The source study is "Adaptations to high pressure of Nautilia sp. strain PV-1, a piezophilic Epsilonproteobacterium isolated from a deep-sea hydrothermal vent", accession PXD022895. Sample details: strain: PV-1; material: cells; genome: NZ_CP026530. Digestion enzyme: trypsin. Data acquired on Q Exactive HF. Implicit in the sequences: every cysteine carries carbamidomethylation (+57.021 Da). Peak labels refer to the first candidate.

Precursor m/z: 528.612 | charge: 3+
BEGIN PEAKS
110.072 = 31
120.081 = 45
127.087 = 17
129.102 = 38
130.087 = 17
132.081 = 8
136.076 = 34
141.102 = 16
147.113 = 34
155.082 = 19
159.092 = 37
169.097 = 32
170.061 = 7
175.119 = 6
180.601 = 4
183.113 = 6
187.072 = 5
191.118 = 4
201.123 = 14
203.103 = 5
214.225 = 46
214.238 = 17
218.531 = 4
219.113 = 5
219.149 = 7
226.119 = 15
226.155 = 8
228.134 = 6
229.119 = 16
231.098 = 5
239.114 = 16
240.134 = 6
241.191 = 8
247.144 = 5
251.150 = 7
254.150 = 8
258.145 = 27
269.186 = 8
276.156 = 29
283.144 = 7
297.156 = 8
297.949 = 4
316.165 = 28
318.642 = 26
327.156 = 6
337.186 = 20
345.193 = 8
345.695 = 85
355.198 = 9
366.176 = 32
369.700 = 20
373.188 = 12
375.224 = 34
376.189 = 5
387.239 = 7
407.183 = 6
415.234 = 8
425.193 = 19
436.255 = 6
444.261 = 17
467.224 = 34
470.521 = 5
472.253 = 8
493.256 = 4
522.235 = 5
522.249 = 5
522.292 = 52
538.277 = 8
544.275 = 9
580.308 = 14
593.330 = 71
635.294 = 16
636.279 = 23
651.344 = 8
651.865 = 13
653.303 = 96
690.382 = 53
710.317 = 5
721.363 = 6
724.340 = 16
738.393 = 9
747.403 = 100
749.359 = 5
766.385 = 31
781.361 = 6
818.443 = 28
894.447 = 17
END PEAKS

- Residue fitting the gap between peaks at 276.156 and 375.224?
  The gap equals 99.068 and corresponds to valine (V), which has a residue mass of 99.068.

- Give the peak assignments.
  110.072 -> Imm-H; 120.081 -> Imm-F; 127.087 -> int(GP-CO); 129.102 -> y1-H2O; 130.087 -> y1-NH3; 141.102 -> int(PA-CO); 147.113 -> y1; 155.082 -> int(GP); 159.092 -> Imm-W; 169.097 -> int(PA); 191.118 -> int(AF-CO); 201.123 -> int(LD-CO); 219.113 -> int(AF); 219.149 -> int(FV-CO); 226.119 -> int(AGP); 229.119 -> int(LD); 239.114 -> int(TH); 247.144 -> int(FV); 251.150 -> int(HL); 258.145 -> y2-H2O; 276.156 -> y2; 297.156 -> int(AGPA); 316.165 -> int(PAF); 327.156 -> b5++; 345.695 -> y6++; 366.176 -> int(HLD); 373.188 -> int(GPAF); 375.224 -> y3; 376.189 -> int(FVE); 407.183 -> b3-H2O; 415.234 -> int(PAFV); 425.193 -> b3; 467.224 -> int(THLD); 522.292 -> y4; 538.277 -> b4; 544.275 -> int(PAFVE); 593.330 -> y5; 635.294 -> b5-H2O; 653.303 -> b5; 690.382 -> y6; 738.393 -> a6; 747.403 -> y7; 766.385 -> b6; 818.443 -> y8; 894.447 -> b8

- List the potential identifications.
  WTHLDIAGPAFVEK (99%)